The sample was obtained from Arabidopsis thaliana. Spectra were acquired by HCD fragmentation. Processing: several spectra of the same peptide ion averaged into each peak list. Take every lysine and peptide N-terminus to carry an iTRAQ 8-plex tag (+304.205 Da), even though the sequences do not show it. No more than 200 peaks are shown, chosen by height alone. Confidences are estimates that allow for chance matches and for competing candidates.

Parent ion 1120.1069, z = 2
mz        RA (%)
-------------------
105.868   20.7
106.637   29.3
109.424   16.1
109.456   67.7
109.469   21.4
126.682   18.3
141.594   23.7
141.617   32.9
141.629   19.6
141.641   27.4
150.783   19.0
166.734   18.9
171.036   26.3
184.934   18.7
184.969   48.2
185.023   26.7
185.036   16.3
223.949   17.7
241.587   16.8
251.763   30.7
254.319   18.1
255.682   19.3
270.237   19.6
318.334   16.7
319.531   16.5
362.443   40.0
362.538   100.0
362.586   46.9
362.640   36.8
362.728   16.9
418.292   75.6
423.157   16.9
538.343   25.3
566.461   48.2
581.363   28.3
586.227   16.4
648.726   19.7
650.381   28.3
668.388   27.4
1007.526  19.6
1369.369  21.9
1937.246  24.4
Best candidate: LYSIASSAIGDFGDSK [90%]
Modifications: only the fixed ones; Elemental formula: C86[13C]14H159N23[15N]2O32; Theoretical neutral mass: 2238.1993 Da; Matched intensity: 15%; Bond coverage: 4 of 15; From protein: Ferredoxin--NADP reductase, leaf isozyme 1, chloroplastic (LFNR1, Q9FKW6); Position in protein: 140-155; Organism: Arabidopsis thaliana; Order taken from the database: I4-D14, S15-K16
Annotated peaks:
418.292 → b1
538.343 → y2
581.363 → b2
650.381 → b3-H2O
668.388 → b3